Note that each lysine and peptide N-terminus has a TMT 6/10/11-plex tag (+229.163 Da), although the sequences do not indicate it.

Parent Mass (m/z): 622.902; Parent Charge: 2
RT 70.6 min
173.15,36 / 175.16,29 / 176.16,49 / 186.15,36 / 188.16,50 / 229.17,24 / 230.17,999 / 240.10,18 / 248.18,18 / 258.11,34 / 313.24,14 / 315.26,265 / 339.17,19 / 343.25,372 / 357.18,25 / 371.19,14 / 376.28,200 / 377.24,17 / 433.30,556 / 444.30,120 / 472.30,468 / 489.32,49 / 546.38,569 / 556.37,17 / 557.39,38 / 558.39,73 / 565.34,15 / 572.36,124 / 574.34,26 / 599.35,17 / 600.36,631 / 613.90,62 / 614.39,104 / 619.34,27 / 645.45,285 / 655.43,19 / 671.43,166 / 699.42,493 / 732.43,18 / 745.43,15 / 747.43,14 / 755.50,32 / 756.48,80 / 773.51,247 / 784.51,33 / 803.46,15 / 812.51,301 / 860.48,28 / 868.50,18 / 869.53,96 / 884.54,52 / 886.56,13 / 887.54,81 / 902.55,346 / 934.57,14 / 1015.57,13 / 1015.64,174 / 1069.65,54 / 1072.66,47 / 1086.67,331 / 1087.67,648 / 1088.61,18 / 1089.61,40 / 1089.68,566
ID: LEQVLGK (confidence 99%)
Cleavages seen: 6 of 6
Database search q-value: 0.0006
From protein: Dynactin subunit 2 (DCTN2-p50, Q7K2D2)
Observed mass: 1243.789 Da
Matched peaks: 376.28 y1 +K, 433.30 y2 +G, 546.38 y3 +L, 645.45 y4 +V, 773.51 y5 +Q, 902.55 y6 +E, 343.25 b1 +L, 472.30 b2 +E, 600.36 b3 +Q, 699.42 b4 +V, 812.51 b5 +L, 869.53 b6 +G, 756.48 y5-17, 884.54 y6-18, 315.26 a1, 444.30 a2, 572.36 a3, 671.43 a4, 784.51 a5, 613.90 p-18^2+, 614.39 p-17^2+, 240.10 internal EQ-18, 258.11 internal EQ, 339.17 internal EQV-18, 357.18 internal EQV, 230.17 tag ion

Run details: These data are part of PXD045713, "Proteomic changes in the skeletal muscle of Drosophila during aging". This one is from Drosophila melanogaster. Experimental condition: run type: fraction series; strain: w1118; material: thorax (skeletal muscle), male; mixed conditions: age 1 week and 8 weeks; fraction: 6. Digestion was done with trypsin. Fragment spectra were generated by HCD and measured on Orbitrap Fusion.